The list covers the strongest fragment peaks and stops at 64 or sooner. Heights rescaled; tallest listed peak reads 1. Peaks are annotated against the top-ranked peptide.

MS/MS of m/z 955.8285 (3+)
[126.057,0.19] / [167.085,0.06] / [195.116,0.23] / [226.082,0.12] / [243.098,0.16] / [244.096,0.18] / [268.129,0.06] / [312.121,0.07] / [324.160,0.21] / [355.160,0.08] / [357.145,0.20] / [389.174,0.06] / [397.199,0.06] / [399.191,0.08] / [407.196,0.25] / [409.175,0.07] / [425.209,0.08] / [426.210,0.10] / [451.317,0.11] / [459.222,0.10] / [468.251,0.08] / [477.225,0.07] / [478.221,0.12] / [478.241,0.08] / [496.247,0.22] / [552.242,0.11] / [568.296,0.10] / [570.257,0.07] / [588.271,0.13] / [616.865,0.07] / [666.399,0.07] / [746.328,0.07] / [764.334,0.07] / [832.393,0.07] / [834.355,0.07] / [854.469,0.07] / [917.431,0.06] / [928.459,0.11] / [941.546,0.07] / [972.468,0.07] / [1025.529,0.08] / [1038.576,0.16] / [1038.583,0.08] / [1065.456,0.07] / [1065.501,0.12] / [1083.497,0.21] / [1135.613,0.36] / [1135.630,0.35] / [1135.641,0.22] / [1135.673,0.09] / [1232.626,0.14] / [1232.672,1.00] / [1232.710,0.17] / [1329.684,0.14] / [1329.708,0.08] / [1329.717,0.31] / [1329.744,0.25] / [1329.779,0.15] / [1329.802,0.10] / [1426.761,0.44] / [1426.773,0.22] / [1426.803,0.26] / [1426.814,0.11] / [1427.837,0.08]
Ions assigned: y1 +K(+304.21) 451.32; y3 +SQ 666.40; y7 1038.58; y8 +P 1135.63; y9 +P 1232.67; y10 +P 1329.74; y11 +P 1426.77; b2 +(+42.01)-AE 243.10; b3 +N 357.15; b8-H2O 834.36
Ranked matches: {"(+42.01)-AENPPETAPSTSSQPPPPPSSTSQK(+304.21)": "fairly confident"}
Modifications: acetylation on the N-terminus and an iTRAQ 8-plex tag on K25; Molecular formula: C115[13C]7H193N32[15N]O46; Bond coverage: 9 of 24; Species: Arachis hypogaea

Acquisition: Material from Arachis hypogaea was analysed. Conditions of this sample: run type: fraction series; material: shell; extract: high-pH reversed-phase peptide fraction; itraq channels: mixed treatment conditions. Cleavage enzyme: trypsin. Spectra were acquired on TripleTOF 5600.